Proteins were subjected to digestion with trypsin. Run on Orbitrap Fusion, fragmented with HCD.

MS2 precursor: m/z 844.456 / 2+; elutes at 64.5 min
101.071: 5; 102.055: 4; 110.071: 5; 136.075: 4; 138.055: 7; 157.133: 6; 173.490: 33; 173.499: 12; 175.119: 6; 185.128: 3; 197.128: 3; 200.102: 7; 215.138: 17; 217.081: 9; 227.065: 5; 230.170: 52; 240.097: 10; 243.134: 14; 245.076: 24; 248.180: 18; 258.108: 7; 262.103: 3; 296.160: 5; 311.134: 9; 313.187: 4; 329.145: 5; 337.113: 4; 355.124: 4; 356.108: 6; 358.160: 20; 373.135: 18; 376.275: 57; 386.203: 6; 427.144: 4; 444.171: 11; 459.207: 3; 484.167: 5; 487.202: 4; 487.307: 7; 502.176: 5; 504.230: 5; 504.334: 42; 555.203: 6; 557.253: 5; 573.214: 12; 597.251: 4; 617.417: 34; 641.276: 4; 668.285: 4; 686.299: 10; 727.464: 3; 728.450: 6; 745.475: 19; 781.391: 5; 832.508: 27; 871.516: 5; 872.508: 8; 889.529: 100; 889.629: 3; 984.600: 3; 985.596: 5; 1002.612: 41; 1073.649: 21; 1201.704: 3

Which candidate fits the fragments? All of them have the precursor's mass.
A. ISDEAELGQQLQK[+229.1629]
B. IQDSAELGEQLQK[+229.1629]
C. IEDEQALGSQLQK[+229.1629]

C = IEDEQALGSQLQK[+229.1629]. Ion matches (b and y): 4 for A, 4 for B and 13 for C.

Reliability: secure
Fragment ions:
Imm-Q	101.07
Imm-E	102.06
int. AL-CO	157.13
int. AL	185.13
int. QA	200.10
a2	215.14
int. ED-CO	217.08
int. ED-H2O	227.07
cleaved tag	230.17
int. EQ-H2O	240.10
b2	243.13
int. ED	245.08
int. EQ	258.11
int. EQA-H2O	311.13
int. QAL	313.19
int. EQA	329.15
int. DEQ-H2O	355.12
b3	358.16
int. DEQ	373.14
y1	376.28
int. LGSQ	386.20
int. DEQA	444.17
a4	459.21
b4	487.20
y2-NH3	487.31
int. EDEQ	502.18
y2	504.33
b5-H2O	597.25
y3	617.42
b6-H2O	668.29
b6	686.30
y4-H2O	727.46
y4-NH3	728.45
y4	745.48
y5	832.51
y6-H2O	871.52
y6-NH3	872.51
y6	889.53
y7-H2O	984.60
y7	1002.61
y8	1073.65
y9	1201.70